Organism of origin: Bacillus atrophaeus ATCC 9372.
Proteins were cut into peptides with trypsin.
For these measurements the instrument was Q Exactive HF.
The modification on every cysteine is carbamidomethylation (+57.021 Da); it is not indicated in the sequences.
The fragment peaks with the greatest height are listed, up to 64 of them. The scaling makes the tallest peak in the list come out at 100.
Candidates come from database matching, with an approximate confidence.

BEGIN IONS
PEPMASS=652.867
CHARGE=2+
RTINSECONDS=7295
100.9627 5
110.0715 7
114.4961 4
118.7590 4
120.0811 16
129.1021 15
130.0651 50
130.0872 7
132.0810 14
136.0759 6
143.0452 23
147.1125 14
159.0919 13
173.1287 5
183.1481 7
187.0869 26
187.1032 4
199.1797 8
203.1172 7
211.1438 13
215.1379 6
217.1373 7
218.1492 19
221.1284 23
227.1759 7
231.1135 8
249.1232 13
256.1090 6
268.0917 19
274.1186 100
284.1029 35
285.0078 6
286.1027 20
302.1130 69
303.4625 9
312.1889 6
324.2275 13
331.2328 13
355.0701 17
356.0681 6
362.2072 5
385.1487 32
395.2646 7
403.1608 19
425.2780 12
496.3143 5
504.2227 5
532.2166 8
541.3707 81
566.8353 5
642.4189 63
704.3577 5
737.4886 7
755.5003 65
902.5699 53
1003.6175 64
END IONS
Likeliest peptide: DWTFLTPLLAK (0.99)
Modified residues: none
Elemental formula: C64H97N13O16
Theoretical neutral mass: 1303.7176 Da
Cleavages seen: 8 of 10
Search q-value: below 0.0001
Fragment annotation:
y(1) 147.1125
y(2) 218.1492
y(3) 331.2328
y(5) 541.3707
y(6) 642.4189
y(7) 755.5003
y(8) 902.5699
y(9) 1003.6175
b(2) 302.1130
b(3) 403.1608
y(1)-H2O 129.1021
y(1)-NH3 130.0872
y(7)-H2O 737.4886
b(2)-H2O 284.1029
b(3)-H2O 385.1487
b(4)-H2O 532.2166
a(2) 274.1186
internal PL-CO 183.1481
internal LL-CO 199.1797
internal PL 211.1438
internal LT 215.1379
internal TF-CO 221.1284
internal LL 227.1759
internal TF-H2O 231.1135
internal TF 249.1232
internal LTP 312.1889
internal PLL 324.2275
internal TFL 362.2072
internal PLLA 395.2646
internal LTPL 425.2780
immonium F 120.0811
immonium W 159.0919